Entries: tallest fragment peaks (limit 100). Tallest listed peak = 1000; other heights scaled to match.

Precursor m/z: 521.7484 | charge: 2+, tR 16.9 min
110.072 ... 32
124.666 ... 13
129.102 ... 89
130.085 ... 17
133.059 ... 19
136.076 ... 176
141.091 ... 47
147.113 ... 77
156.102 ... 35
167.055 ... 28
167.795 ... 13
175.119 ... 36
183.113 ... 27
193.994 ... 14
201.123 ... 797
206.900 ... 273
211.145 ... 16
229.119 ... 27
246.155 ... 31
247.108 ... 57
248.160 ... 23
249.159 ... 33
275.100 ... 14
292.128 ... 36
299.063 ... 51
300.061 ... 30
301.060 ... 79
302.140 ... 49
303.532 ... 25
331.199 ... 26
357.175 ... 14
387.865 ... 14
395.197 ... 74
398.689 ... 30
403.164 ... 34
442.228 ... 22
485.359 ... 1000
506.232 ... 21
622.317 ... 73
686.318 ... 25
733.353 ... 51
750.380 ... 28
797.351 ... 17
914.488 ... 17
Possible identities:
1. DIQYQM(ox)TK, probability 99%
Chemical formula: C44H71N11O16S
Precursor mass error: +2.1 ppm
Share of listed intensity explained: 42%
Bonds covered: 5 of 7
Order not fixed by the main ion series: D1-I2, Y4-Q5
Labelled peaks:
| m/z | ion |
|---|---|
| 147.113 | y(1) |
| 248.160 | y(2) |
| 395.197 | y(3) |
| 686.318 | y(5) |
| 229.119 | b(2) |
| 357.175 | b(3) |
| 129.102 | y(1)-18 |
| 130.085 | y(1)-17 |
| 331.199 | y(3)-64 |
| 506.232 | y(4)-17 |
| 622.317 | y(5)-64 |
| 750.380 | y(6)-64 |
| 797.351 | y(6)-17 |
| 398.689 | y(6)-18^2 |
| 201.123 | a(2) |
| 136.076 | immonium Y |

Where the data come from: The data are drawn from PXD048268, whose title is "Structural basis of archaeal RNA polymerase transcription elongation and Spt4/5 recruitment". Biological source: Pyrococcus furiosus. Experimental condition: material: His-tag affinity eluate from cell lysate; genotype: His-tagged rpoD (RNA polymerase subunit D); treatment: pulldown bait: His-tagged RNA polymerase; time: 12 hours growth; medium: half-strength SME with yeast extract, peptone, pyruvate; setting: 95 °C, anaerobic. Proteins were proteolysed with trypsin. For these measurements the instrument was Q Exactive HF.